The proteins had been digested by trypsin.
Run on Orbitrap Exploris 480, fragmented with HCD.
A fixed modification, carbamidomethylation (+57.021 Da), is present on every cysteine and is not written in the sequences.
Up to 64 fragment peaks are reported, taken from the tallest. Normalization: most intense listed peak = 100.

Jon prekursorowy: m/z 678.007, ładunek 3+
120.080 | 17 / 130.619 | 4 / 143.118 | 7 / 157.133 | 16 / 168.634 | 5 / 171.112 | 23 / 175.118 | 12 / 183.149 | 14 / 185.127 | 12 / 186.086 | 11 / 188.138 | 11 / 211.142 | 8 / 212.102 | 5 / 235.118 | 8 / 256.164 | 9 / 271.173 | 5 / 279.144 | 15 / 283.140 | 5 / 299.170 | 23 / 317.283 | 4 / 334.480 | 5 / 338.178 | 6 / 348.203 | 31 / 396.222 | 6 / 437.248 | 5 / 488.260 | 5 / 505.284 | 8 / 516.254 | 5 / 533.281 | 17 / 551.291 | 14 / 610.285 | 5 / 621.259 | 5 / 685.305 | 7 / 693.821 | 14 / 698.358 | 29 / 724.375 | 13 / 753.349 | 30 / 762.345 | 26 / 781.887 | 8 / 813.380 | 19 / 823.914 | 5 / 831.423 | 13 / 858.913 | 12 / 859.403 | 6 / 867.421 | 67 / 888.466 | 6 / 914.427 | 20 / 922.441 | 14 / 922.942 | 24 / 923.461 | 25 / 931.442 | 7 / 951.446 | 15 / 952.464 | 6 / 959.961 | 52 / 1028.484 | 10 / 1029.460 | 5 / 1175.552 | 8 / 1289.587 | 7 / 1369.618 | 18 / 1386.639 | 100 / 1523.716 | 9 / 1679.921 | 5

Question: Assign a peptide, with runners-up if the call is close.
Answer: IGQPIHPNFNTDFNVYR
Probability: 0.99
Could also be: n/a

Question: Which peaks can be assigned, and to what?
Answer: {"120.080": "F immonium", "143.118": "a2", "171.112": "b2", "175.118": "y1", "183.149": "PI-CO internal", "186.086": "GQ internal", "211.142": "PI internal", "212.102": "PN internal", "235.118": "HP internal", "271.173": "a3", "283.140": "GQP internal", "299.170": "b3", "338.178": "y2", "348.203": "PIH internal", "396.222": "b4", "437.248": "y3", "533.281": "y4-H2O", "551.291": "y4", "685.305": "y11-NH3++", "693.821": "y11++", "698.358": "y5", "753.349": "y12-H2O++", "762.345": "y12++", "813.380": "y6", "858.913": "y14-NH3++", "867.421": "y14++", "914.427": "y7", "922.441": "y15-H2O++", "922.942": "y15-NH3++", "931.442": "y15++", "951.446": "y16-NH3++", "959.961": "y16++", "1028.484": "y8", "1175.552": "y9", "1289.587": "y10", "1369.618": "y11-NH3", "1386.639": "y11", "1523.716": "y12"}

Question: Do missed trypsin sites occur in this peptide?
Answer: Zero missed sites.

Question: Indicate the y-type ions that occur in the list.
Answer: y1, y2, y3, y4, y5, y6, y7, y8, y9, y10, y11, y12, y14, y15 and y16.

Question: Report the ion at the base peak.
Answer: mz=1386.639; ion=y11; description=the last 11 residues (PNFNTDFNVYR), charge 1+

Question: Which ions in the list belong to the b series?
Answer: b2, b3 and b4.